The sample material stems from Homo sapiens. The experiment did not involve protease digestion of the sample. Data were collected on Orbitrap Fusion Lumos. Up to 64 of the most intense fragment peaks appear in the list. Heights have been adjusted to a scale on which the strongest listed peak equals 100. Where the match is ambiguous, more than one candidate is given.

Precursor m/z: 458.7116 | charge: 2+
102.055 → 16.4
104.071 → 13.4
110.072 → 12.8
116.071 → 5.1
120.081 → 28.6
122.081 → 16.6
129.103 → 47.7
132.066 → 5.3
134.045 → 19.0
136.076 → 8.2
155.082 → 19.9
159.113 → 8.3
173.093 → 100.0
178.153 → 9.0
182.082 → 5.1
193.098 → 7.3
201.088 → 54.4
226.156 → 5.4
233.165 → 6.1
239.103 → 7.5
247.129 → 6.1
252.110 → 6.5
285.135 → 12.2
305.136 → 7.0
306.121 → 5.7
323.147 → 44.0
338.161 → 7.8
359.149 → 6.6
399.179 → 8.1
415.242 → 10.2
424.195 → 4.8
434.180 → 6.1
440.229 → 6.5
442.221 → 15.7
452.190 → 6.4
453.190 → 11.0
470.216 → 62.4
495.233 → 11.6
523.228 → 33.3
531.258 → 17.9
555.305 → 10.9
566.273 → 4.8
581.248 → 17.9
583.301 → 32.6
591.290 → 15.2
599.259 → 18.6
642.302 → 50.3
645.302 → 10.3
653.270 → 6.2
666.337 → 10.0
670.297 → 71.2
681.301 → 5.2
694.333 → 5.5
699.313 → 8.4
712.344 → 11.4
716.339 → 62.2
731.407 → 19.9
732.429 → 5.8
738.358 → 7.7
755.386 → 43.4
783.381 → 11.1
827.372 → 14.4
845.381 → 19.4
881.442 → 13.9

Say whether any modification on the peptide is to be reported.
No.

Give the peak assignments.
173.093 (a2) | 670.297 (b6) | 470.216 (int(ANHF)) | 716.339 (y6) | 201.088 (b2) | 642.302 (a6) | 323.147 (int(ANH)) | 755.386 (a7) | 523.228 (b5) | 120.081 (imm. F) | 845.381 (y7) | 134.045 (y1) | 531.258 (y4) | 102.055 (imm. E) | 827.372 (y7-H2O) | 110.072 (imm. H) | 285.135 (int(HF)) | 495.233 (a5) | 783.381 (b7) | 645.302 (y5) | 699.313 (y6-NH3) | 399.179 (int(NHF)) | 252.110 (int(NH)) | 452.190 (int(EANH)) | 653.270 (b6-NH3) | 247.129 (y2)

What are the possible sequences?
AEANHFID
Match confidence: 99%
Other possibilities: none close